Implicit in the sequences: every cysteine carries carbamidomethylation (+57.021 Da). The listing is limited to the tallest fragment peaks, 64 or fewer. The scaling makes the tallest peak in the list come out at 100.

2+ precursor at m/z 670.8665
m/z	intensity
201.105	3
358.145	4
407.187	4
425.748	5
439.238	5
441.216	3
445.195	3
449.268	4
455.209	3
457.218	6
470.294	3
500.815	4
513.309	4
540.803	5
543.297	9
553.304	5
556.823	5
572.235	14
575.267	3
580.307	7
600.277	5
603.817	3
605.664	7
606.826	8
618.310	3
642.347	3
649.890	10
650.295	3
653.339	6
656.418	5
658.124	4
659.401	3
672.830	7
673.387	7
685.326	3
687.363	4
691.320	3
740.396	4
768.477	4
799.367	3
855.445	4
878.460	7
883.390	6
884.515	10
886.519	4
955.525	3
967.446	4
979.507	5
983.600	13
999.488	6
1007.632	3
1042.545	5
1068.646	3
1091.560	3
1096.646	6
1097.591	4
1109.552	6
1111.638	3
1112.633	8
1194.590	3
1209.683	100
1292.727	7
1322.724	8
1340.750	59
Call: MPEVDLNLKGPK
Match confidence: confident, 99%
Modifications: none; Molecular formula: C59H101N15O18S; Calculated monoisotopic mass: 1339.7170 Da; Precursor error: +1.1 ppm; Matched intensity: 37%; Cleavages seen: 8 of 11; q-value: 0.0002; Protein: Neuroblast differentiation-associated protein AHNAK (AHNAK, Q09666); Neutral mass: 1339.718 Da
Peak identities:
y6 656.418
y8 884.515
y9 983.600
y10 1112.633
y10++ 556.823
y11 1209.683
b3 358.145
b4 457.218
b5 572.235
b6 685.326
b7 799.367
b10 1097.591
a2 201.105

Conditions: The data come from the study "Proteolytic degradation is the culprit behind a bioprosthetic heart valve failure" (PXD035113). This sample is of Homo sapiens origin. The proteins underwent trypsin digestion. Spectrometer: maXis.